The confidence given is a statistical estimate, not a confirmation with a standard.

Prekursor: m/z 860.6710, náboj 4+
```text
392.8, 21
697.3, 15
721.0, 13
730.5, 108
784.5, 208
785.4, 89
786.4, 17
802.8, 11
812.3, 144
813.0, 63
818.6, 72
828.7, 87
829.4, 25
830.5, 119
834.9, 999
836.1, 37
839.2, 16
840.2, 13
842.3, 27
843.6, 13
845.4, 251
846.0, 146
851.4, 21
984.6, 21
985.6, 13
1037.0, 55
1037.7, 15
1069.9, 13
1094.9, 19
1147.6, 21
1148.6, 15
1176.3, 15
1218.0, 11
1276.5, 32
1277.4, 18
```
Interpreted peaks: 392.8 = y6++ | 784.5 = y6+ | 785.4 = y6+ iso1 | 851.4 = b8+ | 984.6 = y8+ | 985.6 = y8+ iso1
Proposed sequence: (cam)-KVPDGLPSALEQLYMEHNNVYTVPDSYFR
Probability: 20%
Other candidates: KVPDGLPSALEQLYMEH(cam)NNVYTVPDSYFR (10%); anything else (70%)
These differ only in where the modification sits.
Observed mass: 3438.655 Da

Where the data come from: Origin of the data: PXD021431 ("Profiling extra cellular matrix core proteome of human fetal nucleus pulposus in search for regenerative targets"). Sample: Homo sapiens. The study compares the core extracellular matrix proteome of human fetal and healthy adult intervertebral disc nucleus pulposus to find proteins with regenerative potential, with degenerated discs as an additional comparison group. Proteins were extracted from disc tissue, pre-fractionated by SDS-PAGE and analysed label-free by LC-MS/MS. About 200 mg nucleus pulposus tissue extracted with RIPA and 2% SDS buffers, organic-solvent cleanup, 10% SDS-PAGE pre-fractionation, in-gel tryptic digestion, label-free ESI-LC-MS/MS on an LTQ Orbitrap Velos. The sample: material: nucleus pulposus tissue; extract: total protein (RIPA and 2% SDS), SDS-PAGE pre-fractionated. For digestion, trypsin was used. The instrument was LTQ Orbitrap Velos, and the fragmentation method was CID. The fragment scans are low resolution (about ±0.5 m/z).